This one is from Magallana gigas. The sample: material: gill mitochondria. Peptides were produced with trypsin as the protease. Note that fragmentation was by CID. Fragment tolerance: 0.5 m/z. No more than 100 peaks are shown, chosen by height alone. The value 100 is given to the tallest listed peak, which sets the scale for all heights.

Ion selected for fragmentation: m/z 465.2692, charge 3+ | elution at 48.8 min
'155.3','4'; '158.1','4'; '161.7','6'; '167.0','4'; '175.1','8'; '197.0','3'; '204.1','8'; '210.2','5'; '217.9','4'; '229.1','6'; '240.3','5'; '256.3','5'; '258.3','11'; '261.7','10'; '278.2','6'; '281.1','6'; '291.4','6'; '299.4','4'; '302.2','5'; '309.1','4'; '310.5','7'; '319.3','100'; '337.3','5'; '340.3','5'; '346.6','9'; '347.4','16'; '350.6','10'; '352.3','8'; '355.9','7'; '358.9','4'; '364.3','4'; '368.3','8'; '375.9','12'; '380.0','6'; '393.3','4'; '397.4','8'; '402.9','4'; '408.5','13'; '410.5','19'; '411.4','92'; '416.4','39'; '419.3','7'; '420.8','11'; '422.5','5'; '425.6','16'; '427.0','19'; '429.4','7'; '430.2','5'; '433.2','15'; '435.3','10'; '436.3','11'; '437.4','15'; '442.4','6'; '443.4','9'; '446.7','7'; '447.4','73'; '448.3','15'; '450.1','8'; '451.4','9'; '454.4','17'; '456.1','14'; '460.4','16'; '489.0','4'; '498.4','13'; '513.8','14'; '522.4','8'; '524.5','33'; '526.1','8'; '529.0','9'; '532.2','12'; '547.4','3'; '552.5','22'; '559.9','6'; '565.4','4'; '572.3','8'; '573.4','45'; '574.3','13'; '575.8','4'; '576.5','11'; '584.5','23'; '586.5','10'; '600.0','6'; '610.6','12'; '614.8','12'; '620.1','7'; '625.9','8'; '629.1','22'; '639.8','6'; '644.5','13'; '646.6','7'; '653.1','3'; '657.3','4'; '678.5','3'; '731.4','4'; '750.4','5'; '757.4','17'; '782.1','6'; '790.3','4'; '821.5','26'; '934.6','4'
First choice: HLRDDIALLTAR (firm)
Molecular formula: C60H104N20O18 | Backbone bonds with an ion: 9 of 11 | Neutral mass: 1392.786 Da
Explained peaks:
b5^2: 319.3
b7^2: 411.4
y5: 573.4
b9^2: 524.5
b7: 821.5
y11^2: 629.1
y7: 757.4
y3: 347.4
y4: 460.4
y6: 644.5
y5 isotope: 574.3
b11^2: 610.6
b6^2: 375.9
b4^2: 261.7
b3^2: 204.1
b4: 522.4
b6: 750.4
b8: 934.6